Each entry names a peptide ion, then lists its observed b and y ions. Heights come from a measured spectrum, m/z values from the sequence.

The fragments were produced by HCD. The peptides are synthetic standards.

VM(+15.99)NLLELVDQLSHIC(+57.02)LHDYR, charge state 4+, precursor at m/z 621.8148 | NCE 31
175.119	8	y1
247.111	32	b2
295.638	3	y4++
338.182	100	y2
352.180	1	y5++
361.154	28	b3
371.847	1	y8+++
400.857	3	y9+++
432.195	2	y6++
438.552	2	y10+++
453.209	12	y3
474.238	28	b4
481.238	2	y11+++
488.737	4	y7++
519.581	10	y12+++
552.603	10	y13+++
557.267	17	y8++
587.322	11	b5
590.268	15	y4
600.783	36	y9++
633.312	3	y15+++
657.325	22	y10++
671.007	5	y16+++
703.352	7	y5
708.702	2	y17+++
716.359	25	b18+++
716.365	25	b6
721.354	18	y11++
746.716	1	y18+++
778.867	78	y12++
795.728	1	y19+++
828.402	40	y13++
863.383	21	y6
884.944	27	y14++
928.517	1	b8
949.465	24	y15++
976.467	12	y7
1006.007	19	y16++
1016.521	1	b17++
1043.544	1	b9
1062.549	1	y17++
1113.526	6	y8
1119.570	1	y18++
1171.603	1	b10
1200.558	8	y9
1313.642	2	y10
1441.700	1	y11
1556.727	1	y12

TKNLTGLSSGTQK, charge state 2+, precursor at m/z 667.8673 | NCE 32
147.113	20	y1
230.150	72	b2
275.171	7	y2
344.193	42	b3
376.219	3	y3
433.241	8	y4
457.277	22	b4
496.275	3	y10++
520.273	18	y5
553.296	3	y11++
558.325	9	b5
607.305	35	y6
617.344	20	y12++
720.389	15	y7
728.430	6	b7
777.410	66	y8
878.458	92	y9
991.542	43	y10
1105.585	100	y11

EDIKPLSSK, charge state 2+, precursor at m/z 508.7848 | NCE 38
147.113	19	y1
234.145	17	y2
245.077	28	b2
266.160	2	y5++
321.177	33	y3
330.208	6	y6++
358.161	3	b3
386.750	5	y7++
434.261	9	y4
444.263	5	y8++
486.256	1	b4
531.314	100	y5
583.309	1	b5
659.409	23	y6
772.493	6	y7
783.425	1	b7
870.457	1	b8
887.520	2	y8

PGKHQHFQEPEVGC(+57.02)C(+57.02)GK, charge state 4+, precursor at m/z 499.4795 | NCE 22
147.113	1	y1
204.134	1	y2
262.601	2	y4++
283.176	1	b3
291.112	10	y5++
320.831	1	b8+++
340.646	17	y6++
343.180	1	b6++
363.846	9	b9+++
364.165	7	y3
396.197	20	b10+++
416.714	1	b7++
420.235	1	b4
439.211	26	b11+++
453.694	10	y8++
472.234	4	b12+++
480.744	5	b8++
491.241	5	b13+++
524.196	10	y4
545.265	42	b9++
548.294	1	b5
581.217	65	y5
593.791	5	b10++
658.313	100	b11++
680.285	25	y6
685.353	1	b6
707.847	9	b12++
736.357	2	b13++
809.328	2	y7
906.381	1	y8
960.480	1	b8
1089.522	1	b9

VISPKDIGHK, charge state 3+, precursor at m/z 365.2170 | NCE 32
147.113	41	y1
213.160	19	b2
227.642	1	y4++
284.172	26	y2
300.192	2	b3
341.193	45	y3
349.203	17	y6++
397.730	100	y7++
441.246	59	y8++
454.277	46	y4
497.788	3	y9++
569.304	83	y5
697.399	56	y6
794.452	35	y7
881.484	8	y8